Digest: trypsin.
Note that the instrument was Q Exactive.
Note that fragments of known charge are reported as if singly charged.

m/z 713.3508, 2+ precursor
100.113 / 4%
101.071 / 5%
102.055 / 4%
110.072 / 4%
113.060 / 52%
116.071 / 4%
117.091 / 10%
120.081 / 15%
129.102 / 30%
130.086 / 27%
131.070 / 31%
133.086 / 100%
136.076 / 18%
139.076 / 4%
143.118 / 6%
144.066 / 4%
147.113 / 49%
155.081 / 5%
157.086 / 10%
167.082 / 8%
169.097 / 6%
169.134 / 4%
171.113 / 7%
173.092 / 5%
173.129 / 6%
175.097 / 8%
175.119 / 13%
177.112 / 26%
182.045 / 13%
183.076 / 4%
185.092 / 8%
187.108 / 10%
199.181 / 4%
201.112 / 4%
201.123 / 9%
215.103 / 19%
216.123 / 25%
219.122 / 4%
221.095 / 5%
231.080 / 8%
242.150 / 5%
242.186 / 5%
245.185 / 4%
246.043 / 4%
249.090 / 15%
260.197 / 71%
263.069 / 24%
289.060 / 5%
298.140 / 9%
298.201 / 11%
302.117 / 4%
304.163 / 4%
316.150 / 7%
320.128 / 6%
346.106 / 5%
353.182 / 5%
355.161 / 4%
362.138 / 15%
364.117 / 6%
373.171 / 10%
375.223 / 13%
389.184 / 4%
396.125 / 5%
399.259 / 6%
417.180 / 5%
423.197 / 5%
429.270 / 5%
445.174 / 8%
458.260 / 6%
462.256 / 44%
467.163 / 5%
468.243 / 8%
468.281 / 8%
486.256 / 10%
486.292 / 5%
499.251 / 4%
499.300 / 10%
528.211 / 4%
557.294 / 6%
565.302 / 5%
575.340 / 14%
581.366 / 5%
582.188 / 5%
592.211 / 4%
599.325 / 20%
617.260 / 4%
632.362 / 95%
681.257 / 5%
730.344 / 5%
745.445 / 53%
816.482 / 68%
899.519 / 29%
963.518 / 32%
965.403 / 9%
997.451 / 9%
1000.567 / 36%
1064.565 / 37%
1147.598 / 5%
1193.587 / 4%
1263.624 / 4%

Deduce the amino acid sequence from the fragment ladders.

The 2+ precursor at m/z 713.3508 corresponds to a neutral mass of 1424.687 Da.

y series, read from the C-terminus, beginning at water plus a proton (19.018):
y1 147.113: +128.095 = K
y2 260.197: +113.084 = L/I
y3 375.223: +115.026 = D
y4 462.256: +87.033 = S
y5 575.340: +113.084 = L/I
y6 632.362: +57.022 = G
y7 745.445: +113.083 = L/I
y8 816.482: +71.037 = A
y9 963.518: +147.036 = M(+15.99)
y10 1064.565: +101.047 = T
End of the y ladder to MH+: 361.13 = residues not identified by this step

b fragments, read from the N-terminus, starting with one proton (1.007):
b2 215.103: +214.096 = possibly D + V
b3 362.138: +147.035 = M(+15.99)
b? 681.257: +319.119 = residues not identified by this step

The steps fix [214.096 Da]M(ox)TM(ox)ALGLSDLK, where a mass stands for residues that they leave open. L = Leu or Ile.

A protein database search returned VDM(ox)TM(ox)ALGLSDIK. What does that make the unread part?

214.096 Da is VD, whose residues add up to 214.095.
The whole peptide comes to 1424.689 Da, against 1424.687 measured.

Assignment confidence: 99%
Assignments: y1-H2O = 129.102 | y1-NH3 = 130.086 | internal LG-CO = 143.118 | y1 = 147.113 | internal LG = 171.113 | internal LS-CO = 173.129 | a2 = 187.108 | internal LS = 201.123 | b2 = 215.103 | internal M(ox)T-CO = 221.095 | internal M(ox)T-H2O = 231.080 | internal ALG = 242.150 | y2-H2O = 242.186 | internal M(ox)T = 249.090 | y2 = 260.197 | internal DM(ox) = 263.069 | b3-CH4SO = 298.140 | internal TM(ox)A-H2O = 302.117 | internal LSD = 316.150 | internal TM(ox)A = 320.128 | internal DM(ox)T-H2O = 346.106 | b3 = 362.138 | internal DM(ox)T = 364.117 | internal GLSD = 373.171 | y3 = 375.223 | internal M(ox)ALG = 389.184 | internal M(ox)TM(ox) = 396.125 | b4-H2O = 445.174 | y4 = 462.256 | internal M(ox)TM(ox)A = 467.163 | y5 = 575.340 | b5-H2O = 592.211 | b6-CH4SO = 617.260 | y6 = 632.362 | b6 = 681.257 | b7-CH4SO = 730.344 | y7 = 745.445 | y8 = 816.482 | y9-CH4SO = 899.519 | y9 = 963.518 | y10-CH4SO = 1000.567 | y10 = 1064.565 | y11-CH4SO = 1147.598 | y11-H2O = 1193.587